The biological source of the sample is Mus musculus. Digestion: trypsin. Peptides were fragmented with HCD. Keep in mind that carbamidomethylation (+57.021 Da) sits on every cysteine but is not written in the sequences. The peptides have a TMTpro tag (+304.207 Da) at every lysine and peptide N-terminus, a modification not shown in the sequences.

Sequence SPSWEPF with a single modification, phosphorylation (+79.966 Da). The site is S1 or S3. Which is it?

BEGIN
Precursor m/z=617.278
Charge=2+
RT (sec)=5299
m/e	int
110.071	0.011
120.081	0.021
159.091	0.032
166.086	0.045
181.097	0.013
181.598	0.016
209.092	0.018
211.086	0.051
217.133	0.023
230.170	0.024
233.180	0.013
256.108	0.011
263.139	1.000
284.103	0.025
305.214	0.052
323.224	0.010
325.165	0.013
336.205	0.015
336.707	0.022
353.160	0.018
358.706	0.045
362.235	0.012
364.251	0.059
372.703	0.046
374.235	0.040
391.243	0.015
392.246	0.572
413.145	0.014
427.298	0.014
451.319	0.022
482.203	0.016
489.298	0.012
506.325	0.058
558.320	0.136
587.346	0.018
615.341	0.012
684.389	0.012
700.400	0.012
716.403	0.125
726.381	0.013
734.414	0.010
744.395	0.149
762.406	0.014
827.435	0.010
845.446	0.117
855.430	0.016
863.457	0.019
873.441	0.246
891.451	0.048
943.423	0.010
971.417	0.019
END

The modification is located at S3, i.e. SPS(ph)WEPF. Supporting ion data: b1 at 392.246 and b2 at 489.298. Fit: S3, not S1.

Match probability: 0.99
Fragment ions: 120.081 [immonium F], 159.091 [immonium W], 166.086 [y1], 263.139 [y2], 305.214 [cleaved tag], 364.251 [a1], 392.246 [b1], 489.298 [b2], 558.320 [b3-H3PO4], 744.395 [b4-H3PO4], 873.441 [b5-H3PO4], 943.423 [a5], 971.417 [b5]